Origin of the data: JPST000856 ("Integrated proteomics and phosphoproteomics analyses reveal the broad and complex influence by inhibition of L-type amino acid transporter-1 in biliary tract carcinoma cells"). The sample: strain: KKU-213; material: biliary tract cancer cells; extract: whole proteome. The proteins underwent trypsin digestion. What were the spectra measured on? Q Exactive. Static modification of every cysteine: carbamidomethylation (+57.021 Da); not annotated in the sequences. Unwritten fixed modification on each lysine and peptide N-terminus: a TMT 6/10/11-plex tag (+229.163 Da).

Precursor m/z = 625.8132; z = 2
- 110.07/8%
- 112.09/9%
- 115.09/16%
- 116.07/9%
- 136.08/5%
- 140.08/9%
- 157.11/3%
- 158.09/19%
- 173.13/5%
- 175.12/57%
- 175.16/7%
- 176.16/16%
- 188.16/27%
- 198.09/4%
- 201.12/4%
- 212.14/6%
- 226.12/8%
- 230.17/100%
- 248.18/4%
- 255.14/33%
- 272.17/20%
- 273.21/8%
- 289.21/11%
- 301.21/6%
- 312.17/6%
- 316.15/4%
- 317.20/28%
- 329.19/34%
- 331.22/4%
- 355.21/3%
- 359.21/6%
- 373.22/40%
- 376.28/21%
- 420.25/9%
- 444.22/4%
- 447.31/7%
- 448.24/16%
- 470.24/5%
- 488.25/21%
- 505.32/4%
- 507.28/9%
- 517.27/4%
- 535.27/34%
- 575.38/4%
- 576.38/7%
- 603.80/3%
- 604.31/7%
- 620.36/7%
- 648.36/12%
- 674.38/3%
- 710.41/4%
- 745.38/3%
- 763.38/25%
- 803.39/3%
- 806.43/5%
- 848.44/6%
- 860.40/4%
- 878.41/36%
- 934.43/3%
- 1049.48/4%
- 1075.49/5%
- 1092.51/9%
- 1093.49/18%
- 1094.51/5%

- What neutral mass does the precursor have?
  1249.612 Da, from (m/z − 1.00728) × 2.

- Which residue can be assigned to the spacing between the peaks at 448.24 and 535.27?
  The spacing comes out at 87.03. That corresponds to serine (S), residue mass 87.03.

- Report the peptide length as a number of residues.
  Peptide length = 9 residues.

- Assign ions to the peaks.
  - cleaved tag, 230.17
- y1, 175.12
- y3, 373.22
- b6, 878.41
- b3, 535.27
- y2-17, 255.14
- b1, 317.20
- b5, 763.38
- y4, 488.25
- y2, 272.17
- y1-17, 158.09
- b2, 448.24
- b4, 648.36
- a1, 289.21
- R-17 immonium, 112.09
- a2, 420.25
- a3, 507.28
- a4, 620.36
- y4-18, 470.24
- int(SI-28), 173.13
- b3-18, 517.27
- int(SID), 316.15
- int(SI), 201.12
- b6-18, 860.40
- y3-18, 355.21
- y8, 934.43
- b5-18, 745.38
- y7, 803.39
- y1-18, 157.11

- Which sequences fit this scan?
    SMSIDDTPR: 99%

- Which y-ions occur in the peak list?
  y1, y2, y3, y4, y7 and y8.

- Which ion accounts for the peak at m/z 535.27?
  m/z 535.27 is identified as b3, representing the first 3 residues (SMS), charge 1+.

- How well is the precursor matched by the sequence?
  The m/z calculates to 625.8160, so the error is -4.5 ppm.

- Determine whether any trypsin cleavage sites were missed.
  Zero missed sites.